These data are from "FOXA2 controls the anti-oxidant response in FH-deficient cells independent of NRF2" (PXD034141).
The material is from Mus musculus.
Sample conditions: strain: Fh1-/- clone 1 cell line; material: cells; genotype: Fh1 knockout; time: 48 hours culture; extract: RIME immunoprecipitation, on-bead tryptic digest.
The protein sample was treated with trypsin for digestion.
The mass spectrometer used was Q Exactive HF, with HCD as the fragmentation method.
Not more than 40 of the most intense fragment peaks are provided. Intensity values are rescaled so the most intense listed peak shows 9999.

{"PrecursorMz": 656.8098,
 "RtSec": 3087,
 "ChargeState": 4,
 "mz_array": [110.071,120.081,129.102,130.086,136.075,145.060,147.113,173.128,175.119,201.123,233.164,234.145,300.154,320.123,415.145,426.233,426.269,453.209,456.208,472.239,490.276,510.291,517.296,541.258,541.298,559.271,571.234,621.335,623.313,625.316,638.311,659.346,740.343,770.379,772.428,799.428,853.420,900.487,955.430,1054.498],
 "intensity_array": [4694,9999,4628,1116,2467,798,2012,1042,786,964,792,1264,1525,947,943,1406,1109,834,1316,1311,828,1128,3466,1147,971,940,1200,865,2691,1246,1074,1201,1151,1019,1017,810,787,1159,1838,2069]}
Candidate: AVHTVDFTADNYHVVSGADDYTVK [good, 90%]
Chemical formula: C116H170N30O40 | Precursor error: -3.4 ppm | Intensity explained: 62% | Cleavages seen: 8 of 23 | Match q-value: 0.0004 | Protein match: U3 small nucleolar RNA-associated protein 15 homolog (Utp15, Q8C7V3) | Position in protein: 124-147 | Stretches of unproven order: A1-D6, T8-V14, S16-A18, Y21-V23
Peak identities: y1 = 147.113, y4 = 510.291, y5 = 625.316, y6 = 740.343, y9 = 955.430, y10 = 1054.498, b6 = 623.313, b7 = 770.379, y1-H2O = 129.102, y1-NH3 = 130.086, b5-H2O = 490.276, b8-H2O = 853.420, internal SG = 145.060, internal TV-CO = 173.128, internal TV = 201.123, internal HTVD = 453.209, imm. H = 110.071, imm. F = 120.081, imm. Y = 136.075